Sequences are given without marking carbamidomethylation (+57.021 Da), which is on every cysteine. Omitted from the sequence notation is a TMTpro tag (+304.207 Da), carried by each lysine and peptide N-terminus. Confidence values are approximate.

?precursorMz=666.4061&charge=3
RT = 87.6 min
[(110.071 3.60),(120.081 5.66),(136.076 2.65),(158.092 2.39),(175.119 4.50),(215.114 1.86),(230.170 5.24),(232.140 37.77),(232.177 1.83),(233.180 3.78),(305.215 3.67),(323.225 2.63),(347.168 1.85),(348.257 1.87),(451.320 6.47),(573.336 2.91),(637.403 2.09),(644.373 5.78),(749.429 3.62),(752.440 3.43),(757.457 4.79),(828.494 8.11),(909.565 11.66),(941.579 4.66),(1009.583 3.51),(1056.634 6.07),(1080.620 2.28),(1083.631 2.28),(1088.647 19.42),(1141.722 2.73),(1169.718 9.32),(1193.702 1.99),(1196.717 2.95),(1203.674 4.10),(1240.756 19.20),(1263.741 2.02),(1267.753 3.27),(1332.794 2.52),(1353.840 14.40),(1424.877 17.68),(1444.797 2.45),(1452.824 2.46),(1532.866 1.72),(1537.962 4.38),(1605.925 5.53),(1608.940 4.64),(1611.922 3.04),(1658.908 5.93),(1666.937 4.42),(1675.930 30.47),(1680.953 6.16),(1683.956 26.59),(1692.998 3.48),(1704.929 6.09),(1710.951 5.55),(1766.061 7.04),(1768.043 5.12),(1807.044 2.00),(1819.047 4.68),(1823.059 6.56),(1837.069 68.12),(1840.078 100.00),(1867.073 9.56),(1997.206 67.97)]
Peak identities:
* 120.081 = imm F
* 158.092 = y1-NH3
* 175.119 = y1
* 215.114 = y2-NH3
* 232.140 = y2
* 305.215 = whole tag
* 347.168 = y3
* 573.336 = y5
* 644.373 = y6
* 757.457 = y7
* 828.494 = y8
* 909.565 = b3
* 941.579 = y9
* 1056.634 = b4
* 1088.647 = y10
* 1141.722 = a5
* 1169.718 = b5
* 1203.674 = y11
* 1240.756 = b6
* 1353.840 = b7
* 1424.877 = b8
* 1537.962 = b9
* 1766.061 = b11
* 1997.206 = precursor
Peptide: GKDFLALALLDGR
P(correct): 99%
Runners-up: none found
Calculated mass: 1996.1966 Da
Mass error: -0.1 ppm
Intensity explained: 42%
Protein: Agrin (Agrn, P25304)
Residues: 1308-1320
Taxon: Rattus norvegicus
Stretches of unproven order: G1-K2

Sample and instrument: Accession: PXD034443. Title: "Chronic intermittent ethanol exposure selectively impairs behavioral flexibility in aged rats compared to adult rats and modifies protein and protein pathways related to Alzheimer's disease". This one is from Rattus norvegicus. Experimental condition: material: hippocampus; time: aged (70 weeks old at start); tmt mix: ethanol gavage and water gavage rats; fraction: 5. Cleavage enzyme: trypsin. The data come from Q Exactive HF.